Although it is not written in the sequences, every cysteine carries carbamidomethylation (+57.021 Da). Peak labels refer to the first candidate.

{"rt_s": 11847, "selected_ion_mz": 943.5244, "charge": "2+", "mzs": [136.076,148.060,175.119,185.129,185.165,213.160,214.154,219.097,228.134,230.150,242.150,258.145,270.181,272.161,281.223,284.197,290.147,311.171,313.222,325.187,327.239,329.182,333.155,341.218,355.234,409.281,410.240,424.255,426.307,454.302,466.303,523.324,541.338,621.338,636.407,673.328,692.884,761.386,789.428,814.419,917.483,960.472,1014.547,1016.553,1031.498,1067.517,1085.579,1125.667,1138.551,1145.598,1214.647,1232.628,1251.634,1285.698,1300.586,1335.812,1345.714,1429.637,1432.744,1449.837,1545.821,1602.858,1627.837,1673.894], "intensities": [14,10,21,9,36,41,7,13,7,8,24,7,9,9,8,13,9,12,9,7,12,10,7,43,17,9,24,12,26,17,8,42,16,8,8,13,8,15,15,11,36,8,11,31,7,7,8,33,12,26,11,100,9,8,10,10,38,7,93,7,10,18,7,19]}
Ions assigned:
m/z 148.060: y1
m/z 185.129: int. LA
m/z 185.165: a2
m/z 213.160: b2
m/z 219.097: y2
m/z 228.134: int. IN
m/z 242.150: int. LAG
m/z 258.145: int. GLS
m/z 284.197: b3
m/z 290.147: int. FAA
m/z 313.222: a4
m/z 325.187: int. PIN
m/z 329.182: int. AGLS
m/z 333.155: int. NFA
m/z 341.218: b4
m/z 355.234: int. LAGL
m/z 426.307: a5
m/z 454.302: b5
m/z 523.324: b6-H2O
m/z 541.338: b6
m/z 636.407: b7-H2O
m/z 761.386: y7
m/z 917.483: y8
m/z 1016.553: y9
m/z 1125.667: b11
m/z 1145.598: y10
m/z 1232.628: y11
m/z 1335.812: b13
m/z 1345.714: y12
m/z 1432.744: y13
m/z 1449.837: b14
m/z 1545.821: y14
m/z 1602.858: y15
m/z 1673.894: y16
Candidates: {"VLAGLSISEVRPINFAAE": 0.99}
Modified residues: none; Elemental formula: C85H140N22O26; Calculated monoisotopic mass: 1885.0309 Da; Share of listed intensity explained: 72%; Cleavages seen: 14 of 17; Precursor neutral mass: 1885.034 Da; Order taken from the database: V1-L2, P12-I13, F15-A16

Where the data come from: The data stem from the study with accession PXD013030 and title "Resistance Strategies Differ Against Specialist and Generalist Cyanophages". Conditions of this sample: organism: Synechococcus; treatment: cyanophage infection. Cleavage enzyme: trypsin. The spectra come from Q Exactive, and fragmentation was by HCD.